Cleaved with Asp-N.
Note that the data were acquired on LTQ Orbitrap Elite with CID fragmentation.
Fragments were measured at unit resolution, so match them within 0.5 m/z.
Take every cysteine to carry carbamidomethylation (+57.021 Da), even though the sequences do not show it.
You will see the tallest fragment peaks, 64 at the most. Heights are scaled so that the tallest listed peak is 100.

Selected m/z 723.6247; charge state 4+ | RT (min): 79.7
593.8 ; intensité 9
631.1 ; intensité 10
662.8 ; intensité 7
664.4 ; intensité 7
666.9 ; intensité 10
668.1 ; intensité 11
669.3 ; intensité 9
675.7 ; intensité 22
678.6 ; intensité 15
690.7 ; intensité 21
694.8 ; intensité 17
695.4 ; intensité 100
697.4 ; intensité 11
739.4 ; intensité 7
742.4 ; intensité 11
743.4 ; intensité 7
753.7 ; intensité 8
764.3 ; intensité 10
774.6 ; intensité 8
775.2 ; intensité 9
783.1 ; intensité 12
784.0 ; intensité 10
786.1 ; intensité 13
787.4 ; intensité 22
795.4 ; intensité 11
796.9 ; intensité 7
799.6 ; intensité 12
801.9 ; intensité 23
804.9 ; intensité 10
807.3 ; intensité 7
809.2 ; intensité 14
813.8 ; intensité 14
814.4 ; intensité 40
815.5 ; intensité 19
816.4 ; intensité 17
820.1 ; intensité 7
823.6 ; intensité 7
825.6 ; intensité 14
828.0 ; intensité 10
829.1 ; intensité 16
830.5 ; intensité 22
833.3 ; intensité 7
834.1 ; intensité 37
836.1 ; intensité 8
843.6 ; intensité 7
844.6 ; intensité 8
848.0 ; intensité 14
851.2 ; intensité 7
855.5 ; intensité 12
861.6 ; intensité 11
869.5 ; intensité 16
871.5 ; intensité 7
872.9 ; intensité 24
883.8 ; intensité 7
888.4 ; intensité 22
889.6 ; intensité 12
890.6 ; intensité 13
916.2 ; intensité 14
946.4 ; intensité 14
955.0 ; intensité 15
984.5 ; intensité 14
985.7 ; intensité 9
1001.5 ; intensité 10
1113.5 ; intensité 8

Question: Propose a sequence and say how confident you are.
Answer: DQRNVELEELTSKYGKLGEENAQIK
Reliability: confident

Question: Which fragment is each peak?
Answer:
664.4 → b11^2
675.7 → y12^2
739.4 → y13^2
742.4 → b6
783.1 → y14^2
814.4 → y7-NH3
815.5 → y7-NH3 isotope
855.5 → b7
871.5 → y8-NH3
883.8 → y23^3
888.4 → y8
889.6 → y8 isotope
984.5 → b8
1001.5 → y9
1113.5 → b9